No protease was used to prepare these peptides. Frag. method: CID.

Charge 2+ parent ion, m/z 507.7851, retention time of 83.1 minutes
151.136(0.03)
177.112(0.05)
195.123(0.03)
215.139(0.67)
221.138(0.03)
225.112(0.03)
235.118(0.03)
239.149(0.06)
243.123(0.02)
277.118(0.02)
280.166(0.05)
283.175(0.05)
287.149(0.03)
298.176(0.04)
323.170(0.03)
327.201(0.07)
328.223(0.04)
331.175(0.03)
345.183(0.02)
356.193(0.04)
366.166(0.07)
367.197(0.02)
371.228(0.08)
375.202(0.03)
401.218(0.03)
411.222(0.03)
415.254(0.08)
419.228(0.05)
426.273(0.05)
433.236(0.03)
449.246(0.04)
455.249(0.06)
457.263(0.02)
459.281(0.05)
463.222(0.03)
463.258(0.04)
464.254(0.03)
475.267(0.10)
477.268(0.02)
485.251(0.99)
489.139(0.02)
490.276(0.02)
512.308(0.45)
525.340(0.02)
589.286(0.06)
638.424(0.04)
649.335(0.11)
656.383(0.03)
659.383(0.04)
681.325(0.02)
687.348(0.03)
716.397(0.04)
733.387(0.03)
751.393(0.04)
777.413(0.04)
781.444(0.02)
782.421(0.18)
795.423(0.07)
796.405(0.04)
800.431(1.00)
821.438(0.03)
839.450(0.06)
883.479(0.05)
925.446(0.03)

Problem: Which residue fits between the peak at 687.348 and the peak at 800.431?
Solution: A gap of 113.083 fits leucine or isoleucine (L/I), residue mass 113.084.

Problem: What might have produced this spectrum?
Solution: GLGAGFPSIPV - 0.99

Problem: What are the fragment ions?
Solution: 800.431 -> b9, 485.251 -> b6-H2O, 215.139 -> y2, 512.308 -> y5, 782.421 -> b9-H2O, 415.254 -> y4, 280.166 -> internal PSI-H2O, 298.176 -> internal PSI, 659.383 -> y6, 716.397 -> y7, 328.223 -> y3, 356.193 -> b5, 687.348 -> b8

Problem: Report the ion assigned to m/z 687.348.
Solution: Peak at m/z 687.348, assigned b8: the first 8 residues (GLGAGFPS), charge 1+.

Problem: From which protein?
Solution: Protein LSM14 homolog B (LSM14B, Q9BX40), residues 141 to 151.

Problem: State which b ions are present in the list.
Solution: b5, b8 and b9.